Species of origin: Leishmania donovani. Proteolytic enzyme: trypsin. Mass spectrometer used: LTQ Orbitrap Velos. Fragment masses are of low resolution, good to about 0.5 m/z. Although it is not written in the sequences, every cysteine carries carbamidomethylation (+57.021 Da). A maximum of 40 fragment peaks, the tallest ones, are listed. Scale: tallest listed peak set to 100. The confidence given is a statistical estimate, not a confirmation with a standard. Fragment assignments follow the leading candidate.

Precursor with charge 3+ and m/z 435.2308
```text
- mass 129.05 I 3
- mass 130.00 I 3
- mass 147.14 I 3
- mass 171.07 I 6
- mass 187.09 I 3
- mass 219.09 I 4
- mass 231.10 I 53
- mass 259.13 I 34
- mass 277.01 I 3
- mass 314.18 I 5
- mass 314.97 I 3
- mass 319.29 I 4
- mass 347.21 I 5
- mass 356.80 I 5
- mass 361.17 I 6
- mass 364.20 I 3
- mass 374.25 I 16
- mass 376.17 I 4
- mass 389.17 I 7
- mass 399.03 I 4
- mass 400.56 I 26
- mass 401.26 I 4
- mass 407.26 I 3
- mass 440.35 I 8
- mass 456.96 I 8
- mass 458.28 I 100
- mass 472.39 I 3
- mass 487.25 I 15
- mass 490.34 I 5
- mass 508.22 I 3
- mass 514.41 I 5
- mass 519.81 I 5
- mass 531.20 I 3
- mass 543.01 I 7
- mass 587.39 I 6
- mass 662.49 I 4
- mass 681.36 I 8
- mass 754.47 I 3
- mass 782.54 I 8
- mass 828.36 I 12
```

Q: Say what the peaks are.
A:
147.14	y(1)
361.17	y(3)
458.28	y(4)
662.49	y(6)
400.56	y(7)++
456.96	y(8)++
277.01	b(2)
472.39	b(8)++
129.05	y(1)-H2O
440.35	y(4)-H2O
782.54	y(7)-NH3
259.13	b(2)-H2O
374.25	b(3)-H2O
487.25	b(4)-H2O
828.36	b(7)-H2O
364.20	a(3)

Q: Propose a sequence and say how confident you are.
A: EFDIHGFPTLK (prob. 0.99)

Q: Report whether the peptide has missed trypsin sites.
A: None present.

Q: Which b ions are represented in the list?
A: b2 and b8.